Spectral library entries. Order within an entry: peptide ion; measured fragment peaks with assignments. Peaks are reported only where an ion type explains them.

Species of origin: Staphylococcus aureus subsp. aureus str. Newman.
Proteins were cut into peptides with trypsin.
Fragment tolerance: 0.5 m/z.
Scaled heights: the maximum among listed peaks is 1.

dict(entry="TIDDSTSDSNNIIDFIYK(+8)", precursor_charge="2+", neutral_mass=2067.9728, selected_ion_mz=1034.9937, mass_to_charge=[318.22, 431.33, 578.41, 693.46, 694.54, 769.71, 806.57, 807.55, 835.62, 928.16, 1133.62, 1147.71, 1150.59, 1234.93, 1235.79, 1245.66, 1246.61, 1263.59, 1349.89, 1350.91, 1358.70, 1376.80, 1377.71, 1436.88, 1437.91, 1491.81, 1492.80, 1538.01, 1538.95, 1620.84, 1638.77, 1733.91, 1734.99, 1751.96, 1914.89], i=[0.20, 0.18, 0.37, 0.91, 0.35, 0.11, 1.00, 0.35, 0.21, 0.55, 0.13, 0.22, 0.11, 0.75, 0.47, 0.14, 0.24, 0.24, 0.45, 0.32, 0.21, 0.18, 0.14, 0.65, 0.63, 0.15, 0.17, 0.28, 0.12, 0.14, 0.13, 0.28, 0.29, 0.17, 0.13], ann=["y2", "y3", "y4", "y5", "y5 M+1", "y13²⁺", "y6", "y6 M+1", "b8", "y16²⁺", "b11-NH3", "y9", "b11", "y10", "y10 M+1", "b12-H2O", "b12-NH3", "b12", "y11", "y11 M+1", "b13-H2O", "b13", "b13 M+1", "y12", "y12 M+1", "b14", "b14 M+1", "y13", "y13 M+1", "b15-H2O", "b15", "b16-H2O", "b16-H2O M+1", "b16", "b17"])
Confidence: almost certain, 99%